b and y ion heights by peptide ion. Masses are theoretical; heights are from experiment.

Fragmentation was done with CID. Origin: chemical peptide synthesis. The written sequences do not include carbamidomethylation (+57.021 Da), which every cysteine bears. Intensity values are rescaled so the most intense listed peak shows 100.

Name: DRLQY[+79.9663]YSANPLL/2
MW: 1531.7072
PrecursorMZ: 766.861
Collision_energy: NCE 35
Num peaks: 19
245.19 1 y2
342.24 33 y3
456.28 11 y4
513.28 6 b4
527.32 2 y5
539.22 1 b8^2+
596.25 11 b9^2+
614.35 8 y6
644.77 35 b10^2+
701.31 100 b11^2+
709.35 2 y11^2+
756.31 11 b5
777.41 6 y7
919.37 14 b6
1006.40 4 b7
1020.44 5 y8
1077.44 19 b8
1191.48 94 b9
1261.59 3 y10

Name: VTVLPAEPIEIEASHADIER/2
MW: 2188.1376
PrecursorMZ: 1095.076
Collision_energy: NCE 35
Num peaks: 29
413.28 2 b4
417.25 4 y3
510.33 1 b5
532.27 3 y4
603.31 3 y5
710.41 5 b7
740.37 17 y6
804.90 2 y14^2+
827.40 9 y7
840.42 1 y15^2+
888.94 100 y16^2+
898.44 10 y8
945.48 30 y17^2+
995.02 6 y18^2+
1027.48 15 y9
1045.54 2 y19^2+
1049.59 4 b10
1140.56 9 y10
1162.67 1 b11
1269.61 7 y11
1291.71 2 b12
1382.69 2 y12
1479.74 67 y13
1586.84 2 b15
1608.79 6 y14
1657.88 2 b16
1679.82 3 y15
1772.91 3 b17
1776.88 43 y16

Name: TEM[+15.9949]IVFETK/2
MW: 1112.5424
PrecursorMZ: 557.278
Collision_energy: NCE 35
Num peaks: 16
231.10 23 b2
248.16 12 y2
312.17 1 y5^2+
377.20 12 y3
378.13 17 b3
442.23 22 y7^2+
491.22 16 b4
506.75 5 y8^2+
524.27 50 y4
590.29 20 b5
623.34 38 y5
736.42 38 y6
737.35 21 b6
866.40 11 b7
883.46 100 y7
967.44 6 b8

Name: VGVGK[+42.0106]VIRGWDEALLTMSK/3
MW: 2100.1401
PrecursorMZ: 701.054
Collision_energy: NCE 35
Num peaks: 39
234.14 2 y2
242.15 1 b5^2+
256.17 2 b3
313.19 1 b4
365.19 3 y3
382.22 1 y7^2+
426.28 8 b8^2+
446.74 2 y8^2+
466.23 15 y4
483.29 7 b5
504.26 1 y9^2+
547.83 8 b10^2+
579.32 16 y5
582.36 8 b6
597.30 5 y10^2+
605.34 18 b11^2+
625.81 3 y11^2+
669.86 11 b12^2+
692.40 32 y6
695.45 8 b7
705.38 2 b13^2+
760.40 32 y13^2+
761.92 7 b14^2+
763.44 11 y7
809.93 45 y14^2+
818.46 12 b15^2+
851.55 4 b8
868.99 3 b16^2+
892.48 12 y8
894.99 10 y15^2+
908.57 5 b9
923.50 100 y16^2+
934.51 4 b17^2+
973.03 23 y17^2+
978.02 4 b18^2+
1001.54 37 y18^2+
1007.51 15 y9
1094.65 1 b10
1250.61 7 y11

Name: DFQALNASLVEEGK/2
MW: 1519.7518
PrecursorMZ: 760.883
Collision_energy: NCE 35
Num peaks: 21
263.10 3 b2
333.18 11 y3
391.16 13 b3
462.22 83 y4
530.29 5 y10^2+
561.29 33 y5
575.28 41 b5
629.84 33 y12^2+
674.37 18 y6
689.33 13 b6
703.37 4 y13^2+
832.44 40 y8
847.39 8 b8
946.48 100 y9
960.48 10 b9
1059.57 79 y10
1130.61 38 y11
1188.59 13 b11
1258.66 4 y12
1317.63 12 b12
1374.65 2 b13

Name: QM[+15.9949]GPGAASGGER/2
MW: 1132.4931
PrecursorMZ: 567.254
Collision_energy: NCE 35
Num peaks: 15
175.12 1 y1
276.10 3 b2
304.16 2 y2
361.18 2 y3
401.20 7 y9^2+
418.20 12 y4
430.18 14 b4
487.20 3 b5
505.24 25 y5
558.23 100 b6
576.27 32 y6
647.31 4 y7
704.33 1 y8
801.38 4 y9
858.41 12 y10

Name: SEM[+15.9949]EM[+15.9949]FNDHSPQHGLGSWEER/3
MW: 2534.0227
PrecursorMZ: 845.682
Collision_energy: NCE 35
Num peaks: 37
304.16 32 y2
364.12 5 b3
438.71 11 y7^2+
467.22 11 y8^2+
493.16 5 b4
535.75 42 y9^2+
619.28 11 y4
620.72 5 b10^2+
640.20 11 b5
648.31 53 y11^2+
669.24 16 b11^2+
691.83 63 y12^2+
706.32 16 y5
733.27 11 b12^2+
760.36 63 y13^2+
763.34 58 y6
787.26 16 b6
801.80 32 b13^2+
830.31 26 b14^2+
874.89 5 y15^2+
876.42 53 y7
886.85 21 b15^2+
915.36 11 b16^2+
933.44 100 y8
948.42 74 y16^2+
1016.33 11 b8
1021.94 32 y17^2+
1070.50 37 y9
1086.46 32 y18^2+
1116.44 89 b19^2+
1153.39 37 b9
1159.98 26 y19^2+
1224.50 11 y20^2+
1240.42 26 b10
1295.61 11 y11
1337.48 32 b11
1465.54 11 b12

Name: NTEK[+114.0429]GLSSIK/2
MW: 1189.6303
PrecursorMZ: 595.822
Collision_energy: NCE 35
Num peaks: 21
216.10 6 b2
260.20 4 y2
302.69 3 y6^2+
345.14 8 b3
347.23 13 y3
423.76 2 y7^2+
434.26 25 y4
466.23 2 b8^2+
488.28 7 y8^2+
522.77 5 b9^2+
538.80 53 y9^2+
547.34 10 y5
587.28 100 b4
604.37 39 y6
644.30 2 b5
757.38 14 b6
844.42 7 b7
846.50 27 y7
931.45 4 b8
975.55 10 y8
1044.53 12 b9

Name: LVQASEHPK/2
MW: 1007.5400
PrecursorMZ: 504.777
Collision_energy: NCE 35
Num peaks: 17
213.16 28 b2
244.17 35 y2
341.22 28 b3
381.22 26 y3
383.20 4 b7^2+
398.70 87 y7^2+
412.26 30 b4
431.72 4 b8^2+
448.24 33 y8^2+
499.29 70 b5
597.30 48 y5
628.33 7 b6
668.34 87 y6
765.39 41 b7
796.39 100 y7
862.44 7 b8
895.46 4 y8

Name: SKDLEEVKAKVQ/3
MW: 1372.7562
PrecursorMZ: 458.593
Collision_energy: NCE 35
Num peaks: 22
147.08 2 y1
216.13 4 b2
246.14 2 y2
287.15 3 b5^2+
331.16 3 b3
336.72 25 y6^2+
351.67 2 b6^2+
374.24 2 y3
401.20 6 b7^2+
444.25 5 b4
445.28 13 y4
465.25 2 b8^2+
500.77 1 b9^2+
522.31 14 y9^2+
564.82 3 b10^2+
573.37 8 y5
579.82 100 y10^2+
614.35 5 b11^2+
643.87 2 y11^2+
672.44 2 y6
702.33 7 b6
801.48 3 y7

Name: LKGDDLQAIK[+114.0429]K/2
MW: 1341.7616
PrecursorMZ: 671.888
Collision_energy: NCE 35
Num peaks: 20
242.19 17 b2
299.21 2 b3
389.25 76 y2
414.23 17 b4
502.33 26 y3
522.79 2 y8^2+
529.26 42 b5
551.30 4 y9^2+
573.37 43 y4
598.84 2 b10^2+
615.35 100 y10^2+
642.35 19 b6
701.43 14 y5
770.40 22 b7
814.51 46 y6
841.44 19 b8
929.54 25 y7
954.53 66 b9
1044.57 13 y8
1101.59 94 y9

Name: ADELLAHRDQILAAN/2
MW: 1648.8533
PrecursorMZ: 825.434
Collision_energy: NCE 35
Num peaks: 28
316.11 2 b3
388.22 4 y4
429.20 4 b4
501.30 2 y5
511.26 2 b9^2+
542.28 4 b5
575.29 16 b10^2+
611.34 2 y11^2+
613.32 3 b6
629.36 2 y6
631.83 38 b11^2+
667.88 7 y12^2+
688.37 55 b12^2+
723.89 100 b13^2+
732.40 12 y13^2+
744.39 2 y7
750.38 15 b7
759.41 81 b14^2+
789.92 2 y14^2+
900.49 11 y8
906.48 8 b8
1021.51 13 b9
1037.55 17 y9
1108.59 15 y10
1149.56 8 b10
1221.67 3 y11
1262.65 15 b11
1375.73 4 b12